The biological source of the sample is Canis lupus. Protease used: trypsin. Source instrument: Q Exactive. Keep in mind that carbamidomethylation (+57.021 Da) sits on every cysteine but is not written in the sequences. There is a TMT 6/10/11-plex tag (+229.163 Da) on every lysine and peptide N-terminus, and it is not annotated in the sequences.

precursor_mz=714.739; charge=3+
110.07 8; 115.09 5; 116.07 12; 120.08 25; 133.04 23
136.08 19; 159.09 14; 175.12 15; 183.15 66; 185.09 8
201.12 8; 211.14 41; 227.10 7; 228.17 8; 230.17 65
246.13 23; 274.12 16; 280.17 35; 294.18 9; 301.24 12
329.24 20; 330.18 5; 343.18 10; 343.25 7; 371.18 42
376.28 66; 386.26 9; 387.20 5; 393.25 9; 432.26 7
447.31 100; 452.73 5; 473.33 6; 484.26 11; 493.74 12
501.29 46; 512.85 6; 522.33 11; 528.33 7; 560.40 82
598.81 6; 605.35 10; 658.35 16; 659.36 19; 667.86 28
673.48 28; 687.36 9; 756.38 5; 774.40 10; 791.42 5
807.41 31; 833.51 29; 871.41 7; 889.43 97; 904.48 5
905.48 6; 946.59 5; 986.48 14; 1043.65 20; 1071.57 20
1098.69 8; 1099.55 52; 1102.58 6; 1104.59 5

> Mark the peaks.
y2 at 447.31 | b6 at 889.43 | y3 at 560.40 | int PL-28 at 183.15 | y1 at 376.28 | cleaved tag at 230.17 | b3 at 501.29 | int PLC at 371.18 | int PL at 211.14 | y5 at 833.51 | y4 at 673.48 | imm(C(cam)) at 133.04 | y7 at 1043.65 | int WS at 274.12 | imm(W) at 159.09 | b7 at 986.48 | int LPLC at 484.26 | y7(2+) at 522.33 | b5 at 774.40 | b2 at 386.26 | b6-18 at 871.41 | b5-18 at 756.38 | y6 at 946.59 | int LCI at 387.20

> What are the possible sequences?
#1 GVDWSDPLPLCIIAK (prob. 99%)

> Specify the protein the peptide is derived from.
Complement component 4 binding protein alpha (LOC100855476, A0A8C0YYV5), residues 166 to 180.

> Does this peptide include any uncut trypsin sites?
Count: 0.